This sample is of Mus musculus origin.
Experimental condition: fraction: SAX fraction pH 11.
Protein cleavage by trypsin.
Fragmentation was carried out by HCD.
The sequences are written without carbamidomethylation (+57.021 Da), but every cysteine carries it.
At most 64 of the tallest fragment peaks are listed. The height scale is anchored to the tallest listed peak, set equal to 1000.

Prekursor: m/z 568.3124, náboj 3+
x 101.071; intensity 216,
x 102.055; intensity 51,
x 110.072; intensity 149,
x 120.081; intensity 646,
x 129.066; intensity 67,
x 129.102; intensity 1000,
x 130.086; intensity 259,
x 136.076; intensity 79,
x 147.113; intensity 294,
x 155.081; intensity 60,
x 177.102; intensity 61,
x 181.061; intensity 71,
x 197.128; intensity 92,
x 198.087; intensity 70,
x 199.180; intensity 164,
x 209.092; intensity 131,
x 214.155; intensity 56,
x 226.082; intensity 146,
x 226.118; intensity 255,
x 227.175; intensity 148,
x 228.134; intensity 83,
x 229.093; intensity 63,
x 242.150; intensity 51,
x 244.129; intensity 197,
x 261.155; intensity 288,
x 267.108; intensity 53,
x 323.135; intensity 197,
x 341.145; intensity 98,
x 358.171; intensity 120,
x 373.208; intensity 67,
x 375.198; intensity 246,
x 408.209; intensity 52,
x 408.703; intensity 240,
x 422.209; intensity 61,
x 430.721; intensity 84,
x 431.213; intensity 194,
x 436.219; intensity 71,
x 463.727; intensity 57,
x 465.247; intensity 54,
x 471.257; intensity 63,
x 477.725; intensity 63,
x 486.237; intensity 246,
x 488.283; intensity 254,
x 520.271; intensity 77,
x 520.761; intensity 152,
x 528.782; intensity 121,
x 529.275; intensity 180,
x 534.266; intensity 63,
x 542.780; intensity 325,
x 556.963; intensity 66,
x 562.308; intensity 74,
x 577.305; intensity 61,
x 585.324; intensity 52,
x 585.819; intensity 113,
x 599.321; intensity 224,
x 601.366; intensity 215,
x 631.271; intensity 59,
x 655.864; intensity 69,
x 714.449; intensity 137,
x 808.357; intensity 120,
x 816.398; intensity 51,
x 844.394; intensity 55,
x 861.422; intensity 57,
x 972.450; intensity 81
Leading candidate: QDKREGFQLLLNNK
Estimated confidence: 99%
Alternatives: n/a
PTMs: none | Mass error: -0.5 ppm | Intensity explained: 68% | From protein: Regulator of microtubule dynamics protein 3 (Rmdn3, Q3UJU9) | Organism: Mus musculus | Measured neutral mass: 1701.915 Da
Fragment ions:
x 101.071; intensity 216; annotation a1,
x 102.055; intensity 51; annotation Imm-E,
x 110.072; intensity 149; annotation ?,
x 120.081; intensity 646; annotation Imm-F,
x 129.066; intensity 67; annotation ?,
x 129.102; intensity 1000; annotation y1-18,
x 130.086; intensity 259; annotation y1-17,
x 136.076; intensity 79; annotation ?,
x 147.113; intensity 294; annotation y1,
x 155.081; intensity 60; annotation ?,
x 177.102; intensity 61; annotation ?,
x 181.061; intensity 71; annotation ?,
x 197.128; intensity 92; annotation ?,
x 198.087; intensity 70; annotation ?,
x 199.180; intensity 164; annotation int LL-28,
x 209.092; intensity 131; annotation ?,
x 214.155; intensity 56; annotation int QL-28,
x 226.082; intensity 146; annotation b2-18,
x 226.118; intensity 255; annotation ?,
x 227.175; intensity 148; annotation int LL,
x 228.134; intensity 83; annotation int LN,
x 229.093; intensity 63; annotation int NN,
x 242.150; intensity 51; annotation int QL,
x 244.129; intensity 197; annotation y2-17,
x 261.155; intensity 288; annotation y2,
x 267.108; intensity 53; annotation ?,
x 323.135; intensity 197; annotation ?,
x 341.145; intensity 98; annotation ?,
x 358.171; intensity 120; annotation y3-17,
x 373.208; intensity 67; annotation ?,
x 375.198; intensity 246; annotation y3,
x 408.209; intensity 52; annotation ?,
x 408.703; intensity 240; annotation ?,
x 422.209; intensity 61; annotation b7-18^2,
x 430.721; intensity 84; annotation ?,
x 431.213; intensity 194; annotation b7^2,
x 436.219; intensity 71; annotation ?,
x 463.727; intensity 57; annotation ?,
x 465.247; intensity 54; annotation ?,
x 471.257; intensity 63; annotation y4-17,
x 477.725; intensity 63; annotation ?,
x 486.237; intensity 246; annotation b8-18^2,
x 488.283; intensity 254; annotation y4,
x 520.271; intensity 77; annotation ?,
x 520.761; intensity 152; annotation ?,
x 528.782; intensity 121; annotation ?,
x 529.275; intensity 180; annotation int DKRE,
x 534.266; intensity 63; annotation ?,
x 542.780; intensity 325; annotation b9-18^2,
x 556.963; intensity 66; annotation ?,
x 562.308; intensity 74; annotation prec-18^3,
x 577.305; intensity 61; annotation ?,
x 585.324; intensity 52; annotation ?,
x 585.819; intensity 113; annotation ?,
x 599.321; intensity 224; annotation b10-18^2,
x 601.366; intensity 215; annotation y5,
x 631.271; intensity 59; annotation ?,
x 655.864; intensity 69; annotation b11-18^2,
x 714.449; intensity 137; annotation y6,
x 808.357; intensity 120; annotation ?,
x 816.398; intensity 51; annotation ?,
x 844.394; intensity 55; annotation b7-17,
x 861.422; intensity 57; annotation b7,
x 972.450; intensity 81; annotation b8-17